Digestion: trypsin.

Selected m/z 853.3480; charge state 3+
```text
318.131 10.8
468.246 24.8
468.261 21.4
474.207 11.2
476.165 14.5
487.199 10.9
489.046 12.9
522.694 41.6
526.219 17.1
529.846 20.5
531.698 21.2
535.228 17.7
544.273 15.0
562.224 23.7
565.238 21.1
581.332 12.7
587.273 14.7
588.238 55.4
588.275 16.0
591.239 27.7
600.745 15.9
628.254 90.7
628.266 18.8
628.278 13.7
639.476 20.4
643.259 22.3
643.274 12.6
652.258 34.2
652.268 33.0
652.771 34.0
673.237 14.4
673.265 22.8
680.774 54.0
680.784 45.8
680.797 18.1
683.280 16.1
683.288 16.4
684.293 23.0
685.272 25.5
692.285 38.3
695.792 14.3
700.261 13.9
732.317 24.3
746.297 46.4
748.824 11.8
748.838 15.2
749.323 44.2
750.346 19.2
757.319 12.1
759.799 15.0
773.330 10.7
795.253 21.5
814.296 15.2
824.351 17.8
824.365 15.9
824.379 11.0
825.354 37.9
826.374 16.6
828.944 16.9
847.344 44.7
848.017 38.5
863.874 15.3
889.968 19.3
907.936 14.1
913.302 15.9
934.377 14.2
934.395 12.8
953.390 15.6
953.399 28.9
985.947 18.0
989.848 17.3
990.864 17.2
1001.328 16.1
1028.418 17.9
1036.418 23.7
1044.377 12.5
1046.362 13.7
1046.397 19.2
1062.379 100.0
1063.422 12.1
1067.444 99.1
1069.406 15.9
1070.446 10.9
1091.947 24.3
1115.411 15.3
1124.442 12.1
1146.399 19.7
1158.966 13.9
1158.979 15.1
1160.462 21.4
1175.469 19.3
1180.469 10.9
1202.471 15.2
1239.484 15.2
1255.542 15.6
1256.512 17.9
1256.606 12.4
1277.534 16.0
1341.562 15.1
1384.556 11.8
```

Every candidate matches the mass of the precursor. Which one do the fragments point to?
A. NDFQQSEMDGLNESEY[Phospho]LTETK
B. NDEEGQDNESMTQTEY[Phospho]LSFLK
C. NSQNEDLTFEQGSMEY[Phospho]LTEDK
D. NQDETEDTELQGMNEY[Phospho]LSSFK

Which one? D, NQDETEDTELQGMNEY[Phospho]LSSFK.

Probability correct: 0.99
Labelled peaks:
ion	m/z
y4+	468.246
y5+	581.332
y9-NH3++	591.239
y10++	628.254
y11-H2O++	683.280
y11++	692.285
y12++	748.824
b7-H2O+	814.296
y6+	824.365
precursor-H2O+++	847.344
y14++	863.874
y7+	953.399
y17++	1036.418
b9-H2O+	1044.377
b9+	1062.379
y8+	1067.444
y18-H2O++	1091.947
b10+	1175.469
y9-H2O+	1180.469